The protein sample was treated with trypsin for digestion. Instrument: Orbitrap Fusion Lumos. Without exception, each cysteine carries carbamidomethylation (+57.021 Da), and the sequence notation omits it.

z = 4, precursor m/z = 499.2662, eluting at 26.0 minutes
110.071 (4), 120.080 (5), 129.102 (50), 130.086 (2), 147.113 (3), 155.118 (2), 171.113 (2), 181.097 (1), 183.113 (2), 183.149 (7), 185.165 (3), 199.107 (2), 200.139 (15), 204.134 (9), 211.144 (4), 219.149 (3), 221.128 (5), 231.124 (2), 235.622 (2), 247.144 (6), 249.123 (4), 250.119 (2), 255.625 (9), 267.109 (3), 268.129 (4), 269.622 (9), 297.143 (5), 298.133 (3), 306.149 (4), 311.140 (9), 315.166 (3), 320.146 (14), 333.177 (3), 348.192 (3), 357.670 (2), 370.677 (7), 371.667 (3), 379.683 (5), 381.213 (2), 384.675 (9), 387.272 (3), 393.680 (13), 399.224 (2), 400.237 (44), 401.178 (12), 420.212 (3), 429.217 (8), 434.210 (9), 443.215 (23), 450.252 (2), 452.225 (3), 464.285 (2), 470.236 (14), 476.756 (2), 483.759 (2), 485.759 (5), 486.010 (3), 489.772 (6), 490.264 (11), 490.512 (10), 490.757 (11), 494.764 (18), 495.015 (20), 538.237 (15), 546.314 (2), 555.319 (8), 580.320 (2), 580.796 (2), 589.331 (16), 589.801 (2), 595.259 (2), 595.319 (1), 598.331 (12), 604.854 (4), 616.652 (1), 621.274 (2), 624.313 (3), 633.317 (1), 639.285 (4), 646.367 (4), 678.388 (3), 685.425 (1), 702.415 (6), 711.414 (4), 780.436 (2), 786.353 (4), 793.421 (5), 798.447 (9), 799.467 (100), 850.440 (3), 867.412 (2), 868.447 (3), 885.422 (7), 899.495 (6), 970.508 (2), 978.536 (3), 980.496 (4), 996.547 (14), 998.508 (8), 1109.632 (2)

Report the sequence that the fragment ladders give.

For the precursor at m/z 499.2662 in charge state 4+, the neutral mass is 1993.036 Da.

The y series goes from the C-terminus, and its starting value is water plus a proton (19.018):
y1 147.113: +128.095 = K
y2 204.134: +57.021 = G
y3 333.177: +129.043 = E
y4 470.236: +137.059 = H
y5 598.331: +128.095 = K
y6 711.414: +113.083 = L/I
y7 798.447: +87.033 = S
y8 899.495: +101.048 = T
y9 996.547: +97.052 = P
y10 1109.632: +113.085 = L/I
From: last y ion; to: whole peptide (MH+); difference: 884.41 = a gap of unknown composition

Start at 1.007 (a proton) and follow the b series from the N-terminus:
b ion 401.178: +400.171 = a gap of unknown composition
b ion 538.237: +137.059 = H
b ion 639.285: +101.048 = T
b ion 786.353: +147.068 = F
b ion 885.422: +99.069 = V
b ion 998.508: +113.086 = L/I

Sequence with mass gaps: {400.171}HTFVLPTSLKHEGK. L = Leu or Ile.

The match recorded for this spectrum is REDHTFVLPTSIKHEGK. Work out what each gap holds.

Gap 400.171 -> RED (400.171)
Total: 1993.038 Da calculated, 1993.036 Da from the precursor.

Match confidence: almost certain
Fragment annotation: H immonium 110.071 | F immonium 120.080 | y1-H2O 129.102 | y1-NH3 130.086 | y1 147.113 | int PT-CO 171.113 | int PT-H2O 181.097 | int LP-CO 183.149 | int PT 199.107 | y2 204.134 | int LP 211.144 | int FV-CO 219.149 | int TF-CO 221.128 | y4++ 235.622 | int FV 247.144 | int TF 249.123 | int HE 267.109 | b4++ 269.622 | b5-H2O++ 311.140 | y3-H2O 315.166 | b5++ 320.146 | y3 333.177 | int TFV 348.192 | b6-H2O++ 384.675 | b6++ 393.680 | y14++++ 399.224 | b3 401.178 | b7-H2O++ 434.210 | b7++ 443.215 | y8++ 450.252 | y4-H2O 452.225 | y4 470.236 | y9-H2O++ 489.772 | y9-NH3++ 490.264 | precursor-H2O++++ 494.764 | precursor-NH3++++ 495.015 | b4 538.237 | y10-H2O++ 546.314 | y10++ 555.319 | y5-H2O 580.320 | b10-H2O++ 589.801 | y5 598.331 | y11++ 604.854 | b16+++ 616.652 | b5-H2O 621.274 | b11-H2O++ 633.317 | b5 639.285 | y12++ 678.388 | y6 711.414 | y7-H2O 780.436 | b6 786.353 | y7 798.447 | b7-H2O 867.412 | b7 885.422 | y8 899.495 | a8 970.508 | y9-H2O 978.536 | b8-H2O 980.496 | y9 996.547 | b8 998.508 | y10 1109.632
Further peaks fit a co-eluting peptide: AKPISDLVR, charge 2, m/z 499.80; its peaks: b2 200.139 | y3 387.272 | y5 589.331 | y6 702.415 | y7 799.467